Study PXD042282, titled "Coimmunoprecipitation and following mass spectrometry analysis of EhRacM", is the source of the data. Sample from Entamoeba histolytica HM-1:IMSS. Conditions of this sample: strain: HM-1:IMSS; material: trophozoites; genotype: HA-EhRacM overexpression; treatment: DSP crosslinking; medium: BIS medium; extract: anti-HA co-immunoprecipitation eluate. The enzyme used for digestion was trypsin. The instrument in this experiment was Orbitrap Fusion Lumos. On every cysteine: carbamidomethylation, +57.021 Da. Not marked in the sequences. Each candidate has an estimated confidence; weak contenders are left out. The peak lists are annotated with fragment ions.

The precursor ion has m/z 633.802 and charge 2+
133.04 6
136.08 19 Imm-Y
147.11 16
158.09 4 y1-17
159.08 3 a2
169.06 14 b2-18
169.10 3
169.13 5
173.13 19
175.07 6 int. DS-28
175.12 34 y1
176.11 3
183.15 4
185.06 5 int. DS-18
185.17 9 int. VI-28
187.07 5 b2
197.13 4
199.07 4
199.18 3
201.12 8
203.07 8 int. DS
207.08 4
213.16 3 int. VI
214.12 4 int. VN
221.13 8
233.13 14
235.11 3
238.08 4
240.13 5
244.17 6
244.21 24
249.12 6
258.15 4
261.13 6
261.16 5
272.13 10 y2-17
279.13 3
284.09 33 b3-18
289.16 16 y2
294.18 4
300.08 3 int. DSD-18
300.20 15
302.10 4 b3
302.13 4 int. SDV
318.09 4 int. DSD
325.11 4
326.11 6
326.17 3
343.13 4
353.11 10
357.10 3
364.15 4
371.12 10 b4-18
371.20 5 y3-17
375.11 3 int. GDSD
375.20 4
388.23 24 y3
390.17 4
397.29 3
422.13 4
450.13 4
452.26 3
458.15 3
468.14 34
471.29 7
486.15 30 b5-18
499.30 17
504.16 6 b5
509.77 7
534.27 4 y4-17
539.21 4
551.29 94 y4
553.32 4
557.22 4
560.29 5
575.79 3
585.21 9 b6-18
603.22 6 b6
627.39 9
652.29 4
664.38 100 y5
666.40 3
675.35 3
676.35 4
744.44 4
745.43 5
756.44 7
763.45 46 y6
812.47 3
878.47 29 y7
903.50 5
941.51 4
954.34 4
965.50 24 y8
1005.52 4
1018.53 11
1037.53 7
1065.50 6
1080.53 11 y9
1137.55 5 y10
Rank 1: EGDSDVIYVNR
Conf.: 99%
Modifications: none
Calculated mass: 1265.5888 Da
Explained intensity: 59%
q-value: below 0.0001
Protein's organism: Entamoeba histolytica
Observed mass: 1265.589 Da
Order not fixed by the main ion series: none